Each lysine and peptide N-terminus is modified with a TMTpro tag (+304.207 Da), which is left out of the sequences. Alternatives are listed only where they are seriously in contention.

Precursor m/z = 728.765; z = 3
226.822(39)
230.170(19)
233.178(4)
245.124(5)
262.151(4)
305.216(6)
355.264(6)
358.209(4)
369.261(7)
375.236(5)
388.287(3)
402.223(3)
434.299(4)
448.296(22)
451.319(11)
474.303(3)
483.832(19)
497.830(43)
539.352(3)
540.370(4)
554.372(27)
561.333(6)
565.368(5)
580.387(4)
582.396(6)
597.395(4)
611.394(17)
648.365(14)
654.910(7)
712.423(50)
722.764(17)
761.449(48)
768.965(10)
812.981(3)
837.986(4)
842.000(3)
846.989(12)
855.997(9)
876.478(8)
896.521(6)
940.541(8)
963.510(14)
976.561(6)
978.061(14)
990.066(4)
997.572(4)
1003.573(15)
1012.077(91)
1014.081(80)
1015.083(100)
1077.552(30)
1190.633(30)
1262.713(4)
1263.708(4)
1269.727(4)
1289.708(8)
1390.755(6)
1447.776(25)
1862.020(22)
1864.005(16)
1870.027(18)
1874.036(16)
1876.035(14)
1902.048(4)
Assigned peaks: 712.423 = b8^2, 761.449 = y7, 497.830 = b4^2, 1077.552 = y10, 1190.633 = y11, 554.372 = b5^2, 1447.776 = y14, 448.296 = b3^2, 722.764 = precursor-H2O^3, 611.394 = b6^2, 648.365 = y6, 963.510 = y9, 846.989 = b11-H2O^2, 768.965 = b9^2, 855.997 = b11^2, 1289.708 = y12, 876.478 = y8, 369.261 = b1^2, 654.910 = b7^2, 305.216 = intact tag, 561.333 = y5, 896.521 = b12-H2O^2, 1390.755 = y13, 375.236 = y3, 245.124 = y2-NH3, 262.151 = y2, 358.209 = y3-NH3, 474.303 = y4
Candidate: KGTVLNSDISSVISR, secure
Mods: only the fixed ones
Formula: C82[13C]14H168N22[15N]4O30
Calculated mass: 2183.2771 Da
Intensity explained: 44%
Bond coverage: 13 of 14
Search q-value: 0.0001
Neutral mass: 2183.273 Da
Stretches of unproven order: S14-R15

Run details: Enzyme: trypsin. MS instrument: Orbitrap Fusion Lumos.